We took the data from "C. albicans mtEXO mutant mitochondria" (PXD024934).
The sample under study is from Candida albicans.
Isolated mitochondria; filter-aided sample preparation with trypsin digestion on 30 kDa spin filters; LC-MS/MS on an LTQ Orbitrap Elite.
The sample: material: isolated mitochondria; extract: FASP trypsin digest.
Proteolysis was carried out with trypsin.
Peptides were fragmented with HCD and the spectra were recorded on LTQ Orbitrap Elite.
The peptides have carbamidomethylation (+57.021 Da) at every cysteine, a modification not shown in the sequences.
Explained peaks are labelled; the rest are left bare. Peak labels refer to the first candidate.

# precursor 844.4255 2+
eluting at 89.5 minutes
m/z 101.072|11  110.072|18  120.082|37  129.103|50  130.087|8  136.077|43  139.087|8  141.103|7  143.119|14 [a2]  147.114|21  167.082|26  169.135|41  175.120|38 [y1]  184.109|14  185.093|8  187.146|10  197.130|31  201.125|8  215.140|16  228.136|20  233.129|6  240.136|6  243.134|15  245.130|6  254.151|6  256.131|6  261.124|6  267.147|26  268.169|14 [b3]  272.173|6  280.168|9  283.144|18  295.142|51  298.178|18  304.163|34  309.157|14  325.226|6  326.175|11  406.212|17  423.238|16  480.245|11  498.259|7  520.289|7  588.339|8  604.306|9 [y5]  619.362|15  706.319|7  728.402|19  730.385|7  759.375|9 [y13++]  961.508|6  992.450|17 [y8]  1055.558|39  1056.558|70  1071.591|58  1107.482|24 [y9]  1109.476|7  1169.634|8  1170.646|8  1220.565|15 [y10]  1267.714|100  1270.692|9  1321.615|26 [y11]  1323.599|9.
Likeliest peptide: GLPVTIDCEVVNTDR (prob. 0.90)
Mods: only the fixed ones
Chemical formula: C70H118N20O26S
Mass error: +7.0 ppm
Matched intensity: 14%
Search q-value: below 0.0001
Neutral mass: 1686.836 Da